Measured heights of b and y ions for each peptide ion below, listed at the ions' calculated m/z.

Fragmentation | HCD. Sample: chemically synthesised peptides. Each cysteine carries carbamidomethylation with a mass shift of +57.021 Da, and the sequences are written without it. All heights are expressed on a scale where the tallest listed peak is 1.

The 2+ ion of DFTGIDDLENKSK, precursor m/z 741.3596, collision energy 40
147.11 ... 0.20 <y1> / 234.14 ... 0.59 <y2> / 263.10 ... 1.00 <b2> / 359.71 ... 0.02 <y6++> / 362.24 ... 0.39 <y3> /
364.15 ... 0.23 <b3> / 417.22 ... 0.03 <y7++> / 421.17 ... 0.18 <b4> / 474.74 ... 0.06 <y8++> / 476.28 ... 0.64 <y4> /
531.28 ... 0.03 <y9++> / 534.26 ... 0.02 <b5> / 559.79 ... 0.04 <y10++> / 605.33 ... 0.30 <y5> / 610.31 ... 0.03 <y11++> /
718.41 ... 0.31 <y6> / 833.44 ... 0.26 <y7> / 948.46 ... 0.49 <y8> / 1061.55 ... 0.10 <y9> / 1118.57 ... 0.21 <y10> /
1219.62 ... 0.09 <y11>

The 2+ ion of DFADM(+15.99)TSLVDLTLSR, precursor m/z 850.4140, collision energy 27
175.12 ... 0.10 <y1> / 262.15 ... 0.34 <y2> / 263.10 ... 0.59 <b2> / 334.14 ... 0.15 <b3> / 375.24 ... 0.26 <y3> /
449.17 ... 0.24 <b4> / 476.28 ... 0.39 <y4> / 589.37 ... 0.37 <y5> / 596.20 ... 0.11 <b5> / 697.25 ... 0.13 <b6> /
704.39 ... 1.00 <y6> / 784.28 ... 0.06 <b7> / 803.46 ... 1.00 <y7> / 916.55 ... 0.57 <y8> / 996.43 ... 0.09 <b9> /
1003.58 ... 0.78 <y9> / 1104.63 ... 0.62 <y10> / 1251.66 ... 0.23 <y11> / 1366.69 ... 0.27 <y12> / 1437.73 ... 0.11 <y13>

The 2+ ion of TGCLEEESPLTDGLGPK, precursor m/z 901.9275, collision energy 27
159.08 ... 0.02 <b2> / 244.17 ... 0.07 <y2> / 301.19 ... 0.21 <y3> / 319.11 ... 0.54 <b3> / 414.27 ... 0.03 <y4> /
432.19 ... 0.16 <b4> / 471.29 ... 0.27 <y5> / 561.23 ... 0.18 <b5> / 586.32 ... 0.11 <y6> / 687.37 ... 0.16 <y7> /
690.28 ... 0.13 <b6> / 800.45 ... 0.05 <y8> / 819.32 ... 0.13 <b7> / 822.89 ... 0.04 <y15++> / 897.50 ... 1.00 <y9> /
906.35 ... 0.09 <b8> / 984.54 ... 0.84 <y10> / 1113.58 ... 0.56 <y11> / 1116.49 ... 0.04 <b10> / 1242.62 ... 0.66 <y12> /
1371.66 ... 0.56 <y13> / 1484.75 ... 0.22 <y14>

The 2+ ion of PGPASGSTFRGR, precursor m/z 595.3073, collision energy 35
155.08 ... 1.00 <b2> / 175.12 ... 0.63 <y1> / 232.14 ... 0.30 <y2> / 252.13 ... 0.38 <b3> / 323.17 ... 0.37 <b4> /
410.20 ... 0.11 <b5> / 434.23 ... 0.13 <y8++> / 518.27 ... 0.50 <y10++> / 546.78 ... 0.42 <y11++> / 554.26 ... 0.07 <b7> /
780.41 ... 0.23 <y7> / 867.44 ... 0.23 <y8> / 938.48 ... 0.08 <y9> / 1035.53 ... 0.21 <y10>

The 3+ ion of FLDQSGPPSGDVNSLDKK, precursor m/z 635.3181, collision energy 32
147.11 ... 0.09 <y1> / 261.16 ... 0.32 <b2> / 275.21 ... 0.27 <y2> / 352.70 ... 0.01 <y6++> / 376.19 ... 0.15 <b3> /
390.23 ... 0.09 <y3> / 402.23 ... 0.03 <y7++> / 488.26 ... 0.02 <y9++> / 503.32 ... 0.04 <y4> / 504.25 ... 0.04 <b4> /
531.77 ... 0.03 <y10++> / 580.30 ... 0.13 <y11++> / 590.35 ... 0.10 <y5> / 591.28 ... 0.02 <b5> / 628.83 ... 1.00 <y12++> /
648.30 ... 0.10 <b6> / 657.34 ... 0.33 <y13++> / 700.85 ... 0.32 <y14++> / 704.39 ... 0.16 <y6> / 745.35 ... 0.03 <b7> /
764.88 ... 0.05 <y15++> / 803.46 ... 0.10 <y7> / 822.40 ... 0.33 <y16++> / 878.94 ... 0.06 <y17++> / 879.42 ... 0.06 <b17++> /
918.49 ... 0.06 <y8> / 975.51 ... 0.15 <y9> / 1062.54 ... 0.13 <y10> / 1101.48 ... 0.02 <b11> / 1159.60 ... 0.39 <y11> /
1256.65 ... 0.11 <y12> / 1313.67 ... 0.05 <y13> / 1400.70 ... 0.05 <y14>

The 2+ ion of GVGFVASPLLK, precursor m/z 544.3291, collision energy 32
147.11 ... 0.07 <y1> / 157.10 ... 0.44 <b2> / 214.12 ... 0.35 <b3> / 260.20 ... 0.15 <y2> / 361.19 ... 0.20 <b4> /
364.24 ... 0.04 <y7++> / 373.28 ... 0.02 <y3> / 460.26 ... 0.03 <b5> / 470.33 ... 0.57 <y4> / 557.37 ... 0.34 <y5> /
628.40 ... 1.00 <y6> / 727.47 ... 0.89 <y7> / 874.54 ... 0.10 <y8> / 931.56 ... 0.58 <y9>

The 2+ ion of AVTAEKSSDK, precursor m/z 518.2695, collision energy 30
147.11 ... 0.20 <y1> / 171.11 ... 0.39 <b2> / 262.14 ... 0.02 <y2> / 272.16 ... 0.09 <b3> / 349.17 ... 0.02 <y3> /
382.69 ... 0.04 <y7++> / 433.22 ... 0.84 <y8++> / 436.20 ... 0.13 <y4> / 472.24 ... 0.01 <b5> / 482.75 ... 0.15 <y9++> /
564.30 ... 0.10 <y5> / 687.37 ... 0.02 <b7> / 693.34 ... 0.21 <y6> / 764.38 ... 0.29 <y7> / 865.43 ... 1.00 <y8> /
889.43 ... 0.05 <b9>

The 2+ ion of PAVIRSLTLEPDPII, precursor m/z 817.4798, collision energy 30
132.10 ... 0.01 <y1> / 169.10 ... 0.10 <b2> / 245.19 ... 0.06 <y2> / 268.17 ... 0.08 <b3> / 342.24 ... 0.82 <y3> /
419.76 ... 0.01 <b8++> / 457.27 ... 0.07 <y4> / 476.30 ... 0.02 <b9++> / 537.35 ... 0.05 <b5> / 540.82 ... 0.23 <b10++> /
554.32 ... 0.45 <y5> / 589.35 ... 0.04 <b11++> / 624.38 ... 0.04 <b6> / 646.86 ... 0.19 <b12++> / 683.36 ... 0.07 <y6> /
695.39 ... 0.23 <b13++> / 737.47 ... 0.13 <b7> / 751.93 ... 0.03 <b14++> / 838.51 ... 0.11 <b8> / 951.60 ... 0.31 <b9> /
1080.64 ... 1.00 <b10> / 1177.69 ... 0.03 <b11> / 1253.71 ... 0.03 <y11> / 1292.72 ... 0.73 <b12> / 1366.79 ... 0.01 <y12>

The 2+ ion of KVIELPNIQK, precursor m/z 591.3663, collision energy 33
147.11 ... 0.11 <y1> / 228.17 ... 0.15 <b2> / 275.17 ... 0.14 <y2> / 340.72 ... 0.01 <b6++> / 341.25 ... 0.08 <b3> /
388.26 ... 0.09 <y3> / 470.30 ... 0.07 <b4> / 502.30 ... 0.05 <y4> / 583.38 ... 0.24 <b5> / 599.35 ... 1.00 <y5> /
712.44 ... 0.36 <y6> / 794.48 ... 0.21 <b7> / 841.48 ... 0.35 <y7> / 907.56 ... 0.14 <b8> / 954.56 ... 0.89 <y8> /
1035.62 ... 0.05 <b9> / 1053.63 ... 0.29 <y9>

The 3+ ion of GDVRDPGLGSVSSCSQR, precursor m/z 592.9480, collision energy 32
173.06 ... 0.01 <b2> / 175.12 ... 0.11 <y1> / 275.62 ... 0.02 <y4++> / 303.18 ... 0.02 <y2> / 319.14 ... 0.02 <y5++> /
349.17 ... 0.01 <b7++> / 362.66 ... 0.03 <y6++> / 390.21 ... 0.08 <y3> / 405.71 ... 0.04 <b8++> / 412.19 ... 0.02 <y7++> /
428.23 ... 0.03 <b4> / 434.22 ... 0.04 <b9++> / 477.74 ... 0.04 <b10++> / 527.27 ... 0.01 <b11++> / 543.25 ... 0.09 <b5> /
550.24 ... 0.17 <y4> / 569.27 ... 0.01 <y11++> / 570.79 ... 0.03 <b12++> / 637.27 ... 0.34 <y5> / 640.30 ... 0.03 <b6> /
697.33 ... 0.21 <b7> / 724.30 ... 1.00 <y6> / 753.36 ... 0.02 <y14++> / 802.89 ... 0.01 <y15++> / 810.41 ... 0.14 <b8> /
823.37 ... 0.14 <y7> / 867.43 ... 0.11 <b9> / 910.40 ... 0.06 <y8> / 954.46 ... 0.14 <b10> / 967.43 ... 0.12 <y9> /
1053.53 ... 0.02 <b11>

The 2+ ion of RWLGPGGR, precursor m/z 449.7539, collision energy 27
175.12 ... 0.32 <y1> / 232.14 ... 0.03 <y2> / 343.19 ... 0.10 <b2> / 386.21 ... 0.12 <y4> / 443.24 ... 0.33 <y5> /
456.27 ... 0.35 <b3> / 513.29 ... 0.37 <b4> / 556.32 ... 0.44 <y6> / 610.35 ... 0.03 <b5> / 667.37 ... 0.19 <b6> /
724.39 ... 0.38 <b7> / 742.40 ... 1.00 <y7>

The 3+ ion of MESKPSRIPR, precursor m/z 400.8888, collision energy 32
175.12 ... 0.12 <y1> / 261.09 ... 0.05 <b2> / 272.17 ... 0.04 <y2> / 363.22 ... 0.34 <y6++> / 385.26 ... 0.03 <y3> /
427.27 ... 0.10 <y7++> / 470.79 ... 1.00 <y8++> / 535.31 ... 0.90 <y9++> / 725.44 ... 0.07 <y6>

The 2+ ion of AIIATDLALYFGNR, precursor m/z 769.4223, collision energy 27
175.12 ... 0.07 <y1> / 185.13 ... 0.88 <b2> / 289.16 ... 0.08 <y2> / 298.21 ... 0.77 <b3> / 346.18 ... 0.38 <y3> /
369.25 ... 0.35 <b4> / 470.30 ... 0.10 <b5> / 493.25 ... 0.61 <y4> / 585.32 ... 0.41 <b6> / 656.32 ... 0.98 <y5> /
677.36 ... 0.06 <y12++> / 698.41 ... 0.19 <b7> / 769.40 ... 1.00 <y6> / 840.44 ... 0.89 <y7> / 882.53 ... 0.09 <b9> /
953.52 ... 0.39 <y8> / 1045.59 ... 0.04 <b10> / 1068.55 ... 0.49 <y9> / 1169.59 ... 0.74 <y10> / 1240.63 ... 0.73 <y11> /
1353.72 ... 0.23 <y12>